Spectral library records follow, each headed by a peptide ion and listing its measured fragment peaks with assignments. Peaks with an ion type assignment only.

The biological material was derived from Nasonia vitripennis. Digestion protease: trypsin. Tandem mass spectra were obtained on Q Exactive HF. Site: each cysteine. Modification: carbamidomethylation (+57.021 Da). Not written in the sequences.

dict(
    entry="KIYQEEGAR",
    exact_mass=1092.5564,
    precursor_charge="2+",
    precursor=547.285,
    msms=[(84.0813, 77, "imm(K-NH3)"), (86.0967, 11, "imm(L/I)"), (432.2155, 10, "y4"), (561.2636, 12, "y5"), (689.3257, 12, "y6"), (852.3786, 100, "y7"), (965.4608, 39, "y8")]
)
Est. probability: 99%

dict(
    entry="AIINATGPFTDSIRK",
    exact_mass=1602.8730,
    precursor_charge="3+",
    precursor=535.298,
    msms=[(120.0807, 100, "imm(F)"), (129.1020, 35, "y1-H2O"), (147.1125, 23, "y1"), (157.1332, 81, "a2"), (185.1281, 40, "b2"), (482.2682, 19, "y8²⁺"), (503.3284, 12, "y4"), (510.7747, 24, "y9²⁺"), (561.3014, 21, "y10²⁺"), (596.8156, 14, "y11²⁺"), (618.3494, 10, "y5"), (645.3306, 10, "y12-NH3²⁺"), (653.8387, 10, "y12²⁺"), (654.3395, 11, "y12²⁺+i"), (710.3771, 14, "y13²⁺"), (719.4075, 18, "y6"), (866.4644, 12, "y7"), (963.5272, 24, "y8"), (1020.5448, 29, "y9"), (1121.5935, 15, "y10")]
)
Est. probability: 99%

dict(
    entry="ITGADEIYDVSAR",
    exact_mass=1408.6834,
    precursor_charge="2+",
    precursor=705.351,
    msms=[(159.0764, 13, "TG internal"), (175.1192, 12, "y1"), (187.1079, 8, "VS internal"), (187.1441, 61, "a2"), (197.1282, 10, "b2-H2O"), (215.1039, 17, "DV internal"), (215.1390, 39, "b2"), (230.1119, 9, "TGA internal"), (244.0924, 9, "GAD internal"), (245.0765, 15, "DE internal"), (246.1546, 5, "y2"), (254.1496, 25, "b3-H2O"), (272.1598, 13, "b3"), (315.2033, 10, "a4"), (316.1146, 19, "ADE internal"), (333.1871, 21, "y3"), (343.1965, 7, "b4"), (345.1405, 22, "TGAD internal"), (358.1609, 5, "DEI internal"), (373.1355, 9, "GADE internal"), (432.2569, 36, "y4"), (440.2142, 7, "b5-H2O"), (458.2234, 10, "b5"), (547.2838, 28, "y5"), (569.2539, 7, "b6-H2O"), (587.2678, 11, "b6"), (710.3470, 100, "y6"), (823.4314, 49, "y7"), (934.4574, 6, "y8-H2O"), (952.4742, 37, "y8"), (1067.5032, 56, "y9"), (1138.5350, 13, "y10"), (1195.5597, 96, "y11"), (1296.6064, 24, "y12")]
)
Est. probability: 99%

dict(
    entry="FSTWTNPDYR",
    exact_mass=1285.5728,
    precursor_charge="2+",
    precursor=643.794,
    msms=[(120.0807, 96, "imm(F)"), (136.0755, 75, "imm(Y)"), (159.0911, 31, "imm(W)"), (175.1186, 32, "y1"), (207.1131, 29, "a2"), (217.0975, 12, "b2-H2O"), (235.1072, 11, "b2"), (260.1392, 21, "TW-CO internal"), (288.1346, 18, "TW internal"), (318.1432, 27, "b3-H2O"), (338.1807, 100, "y2"), (517.7352, 13, "y8-H2O²⁺"), (550.2604, 46, "y4"), (646.2918, 29, "y5-H2O"), (664.3033, 38, "y5"), (765.3501, 81, "y6"), (951.4294, 36, "y7"), (1052.4738, 30, "y8"), (1139.5149, 14, "y9")]
)
Est. probability: 99%